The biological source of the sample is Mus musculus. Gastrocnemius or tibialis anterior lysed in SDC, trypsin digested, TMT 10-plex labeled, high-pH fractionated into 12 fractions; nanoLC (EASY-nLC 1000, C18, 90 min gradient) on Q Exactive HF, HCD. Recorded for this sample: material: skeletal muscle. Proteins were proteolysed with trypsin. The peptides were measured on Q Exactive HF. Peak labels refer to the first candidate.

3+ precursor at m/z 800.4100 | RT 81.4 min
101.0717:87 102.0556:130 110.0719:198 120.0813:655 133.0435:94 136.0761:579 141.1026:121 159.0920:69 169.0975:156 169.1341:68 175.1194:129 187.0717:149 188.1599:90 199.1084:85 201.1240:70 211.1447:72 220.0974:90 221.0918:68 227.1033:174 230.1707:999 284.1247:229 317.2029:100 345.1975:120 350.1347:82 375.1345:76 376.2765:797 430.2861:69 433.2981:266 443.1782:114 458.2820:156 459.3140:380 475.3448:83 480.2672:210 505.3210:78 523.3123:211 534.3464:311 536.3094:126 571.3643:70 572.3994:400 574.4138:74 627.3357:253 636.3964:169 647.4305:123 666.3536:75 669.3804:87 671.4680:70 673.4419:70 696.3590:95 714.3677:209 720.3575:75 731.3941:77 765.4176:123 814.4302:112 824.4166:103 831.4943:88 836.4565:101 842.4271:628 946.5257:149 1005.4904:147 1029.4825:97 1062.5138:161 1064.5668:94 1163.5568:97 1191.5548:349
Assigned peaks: 376.2765 y(1) +K[+229.1629] | 523.3123 y(2) +M[+15.9949] | 636.3964 y(3) +I | 317.2029 b(1) +[+229.1629]-S | 480.2672 b(2) +Y | 627.3357 b(3) +F | 714.3677 b(4) +S | 842.4271 b(5) +Q | 1005.4904 b(6) +Y | 1062.5138 b(7) +G | 1191.5548 b(8) +E | 459.3140 y(2)-CH4SO | 572.3994 y(3)-CH4SO | 671.4680 y(4)-CH4SO | 831.4943 y(5)-CH4SO | 946.5257 y(6)-CH4SO | 696.3590 b(4)-H2O | 824.4166 b(5)-H2O | 814.4302 a(5) | 1163.5568 a(8) | 187.0717 GE internal | 221.0918 YG internal | 350.1347 YGE internal | 375.1345 VDC[+57.0215] internal | 101.0717 imm(Q) | 102.0556 imm(E) | 120.0813 imm(F) | 133.0435 imm(C(cam)) | 136.0761 imm(Y) | 230.1707 tag ion
Proposed peptide: [+229.1629]-SYFSQYGEVVDC[+57.0215]VIM[+15.9949]K[+229.1629]
Posterior probability: 0.99
Mass error: +5.3 ppm | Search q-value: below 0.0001 | Organism: Mus musculus | Neutral mass: 2398.208 Da | Order not fixed by the main ion series: V9-V13